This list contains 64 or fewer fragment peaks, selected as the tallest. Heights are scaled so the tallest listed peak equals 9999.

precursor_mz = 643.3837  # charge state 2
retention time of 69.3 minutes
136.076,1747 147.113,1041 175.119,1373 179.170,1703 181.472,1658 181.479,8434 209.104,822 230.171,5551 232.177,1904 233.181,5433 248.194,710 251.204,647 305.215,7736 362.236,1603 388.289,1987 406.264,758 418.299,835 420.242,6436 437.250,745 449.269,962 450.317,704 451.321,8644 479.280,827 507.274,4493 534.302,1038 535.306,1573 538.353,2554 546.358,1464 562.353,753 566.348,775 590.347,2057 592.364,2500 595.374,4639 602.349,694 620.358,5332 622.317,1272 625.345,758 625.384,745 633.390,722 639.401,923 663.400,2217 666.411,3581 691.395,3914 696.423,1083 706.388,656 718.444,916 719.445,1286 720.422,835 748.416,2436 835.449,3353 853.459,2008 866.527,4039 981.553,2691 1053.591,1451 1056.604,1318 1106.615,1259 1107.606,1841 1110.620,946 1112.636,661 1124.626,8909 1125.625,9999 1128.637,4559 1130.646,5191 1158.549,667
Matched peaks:
* 451.321 = y1
* 538.353 = y2
* 595.374 = y3
* 666.411 = y4
* 866.527 = y6
* 420.242 = b1
* 507.274 = b2
* 620.358 = b3
* 691.395 = b4
* 748.416 = b5
* 835.449 = b6
* 602.349 = b3-H2O
* 479.280 = a2
* 592.364 = a3
* 663.400 = a4
* 720.422 = a5
* 305.215 = tag ion
Best candidate: [TMTpro]-DSLAGSK[TMTpro]
Match confidence: 99%
Elemental formula: C43[13C]14H98N10[15N]4O18
Mass error: -0.5 ppm
Bonds covered: 6 of 6
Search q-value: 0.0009
Precursor neutral mass: 1284.753 Da
Stretches of unproven order: none

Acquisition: Species listed for the study: Homo sapiens and Mus musculus. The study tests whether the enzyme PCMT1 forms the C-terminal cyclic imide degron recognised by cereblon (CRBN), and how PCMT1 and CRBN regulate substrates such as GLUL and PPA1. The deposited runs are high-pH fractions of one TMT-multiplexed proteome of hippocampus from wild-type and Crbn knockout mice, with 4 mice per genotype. Conditions of this sample: run type: fraction series; material: hippocampus; tmt channels: wild type and Crbn knockout mice (4 each); fraction: 4. Proteolysis was carried out with trypsin. Mass spectrometer Orbitrap Eclipse, fragmentation HCD.